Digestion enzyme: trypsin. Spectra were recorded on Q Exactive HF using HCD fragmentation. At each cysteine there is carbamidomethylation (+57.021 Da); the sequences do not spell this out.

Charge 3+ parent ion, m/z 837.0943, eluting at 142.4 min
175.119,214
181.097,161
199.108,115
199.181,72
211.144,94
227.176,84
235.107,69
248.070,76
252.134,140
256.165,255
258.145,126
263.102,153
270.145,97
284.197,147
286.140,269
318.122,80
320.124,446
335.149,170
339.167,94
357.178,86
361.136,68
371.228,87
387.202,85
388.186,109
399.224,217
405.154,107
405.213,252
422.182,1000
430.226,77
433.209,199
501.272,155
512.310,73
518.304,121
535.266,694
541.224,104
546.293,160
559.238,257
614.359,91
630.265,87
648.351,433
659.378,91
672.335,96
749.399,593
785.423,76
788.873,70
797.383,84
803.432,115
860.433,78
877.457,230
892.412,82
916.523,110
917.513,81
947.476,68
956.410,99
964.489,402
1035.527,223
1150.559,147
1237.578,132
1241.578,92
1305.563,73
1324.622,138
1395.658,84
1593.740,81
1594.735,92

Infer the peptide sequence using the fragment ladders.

The precursor ion at m/z 837.0943 carries charge 3+, so its neutral mass is 2508.261 Da.

y ions, from the C-terminus, starting at water plus a proton (19.018):
y1 175.119: +156.101 = R
y2 335.149: +160.030 = C(+57.02)
y3 422.182: +87.033 = S
y4 535.266: +113.084 = L/I
y5 648.351: +113.085 = L/I
y6 749.399: +101.048 = T
y7 877.457: +128.058 = Q
y8 964.489: +87.032 = S
y9 1035.527: +71.038 = A
y10 1150.559: +115.032 = D
y11 1237.578: +87.019 = S
y12 1324.622: +87.044 = S
y13 1395.658: +71.036 = A
y15 1593.740: +198.082 = a gap (could be P + T, in either order)
From the last y ion to the intact peptide (MH+): 915.53 = residues not identified by this step

With a proton (1.007) as the starting point, the b ladder from the N-terminus reads:
b2 263.102: +262.095 = a gap (could be D + F, or M + M, in either order)
b3 320.124: +57.022 = G
b4 433.209: +113.085 = L/I
b5 546.293: +113.084 = L/I
b6 659.378: +113.085 = L/I
b8 803.432: +144.054 = a gap (could be G + S, in either order)
b9 916.523: +113.091 = L/I

From these steps alone: [262.095 Da]GLLL[144.054 Da]L[198.082 Da]ASSDASQTLLSCR. L is written for L/I.

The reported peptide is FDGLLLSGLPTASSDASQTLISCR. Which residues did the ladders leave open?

FD accounts for the 262.095 gap (calc. 262.095).
SG accounts for the 144.054 gap (calc. 144.053).
PT accounts for the 198.082 gap (calc. 198.100).
Total: 2508.253 Da calculated, 2508.261 Da from the precursor.

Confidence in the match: 99%
Labelled peaks: 175.119 (y1), 181.097 (PT-H2O internal), 199.108 (PT internal), 199.181 (LL-CO internal), 211.144 (LP internal), 227.176 (LL internal), 235.107 (a2), 248.070 (SC internal), 252.134 (PTA-H2O internal), 258.145 (LSG internal), 263.102 (b2), 270.145 (PTA internal), 284.197 (GLL internal), 286.140 (DGL internal), 318.122 (y2-NH3), 320.124 (b3), 335.149 (y2), 357.178 (PTAS internal), 361.136 (ASSD internal), 371.228 (LLSG internal), 388.186 (ASQT internal), 399.224 (DGLL internal), 405.154 (y3-NH3), 405.213 (a4), 422.182 (y3), 430.226 (y7-H2O^2), 433.209 (b4), 535.266 (y4), 546.293 (b5), 559.238 (PTASSD internal), 648.351 (y5), 659.378 (b6), 749.399 (y6), 785.423 (b8-H2O), 788.873 (y15-NH3^2), 797.383 (y15^2), 803.432 (b8), 860.433 (y7-NH3), 877.457 (y7), 916.523 (b9), 964.489 (y8), 1035.527 (y9), 1150.559 (y10), 1237.578 (y11), 1324.622 (y12), 1395.658 (y13), 1593.740 (y15), 1594.735 (y15 13C)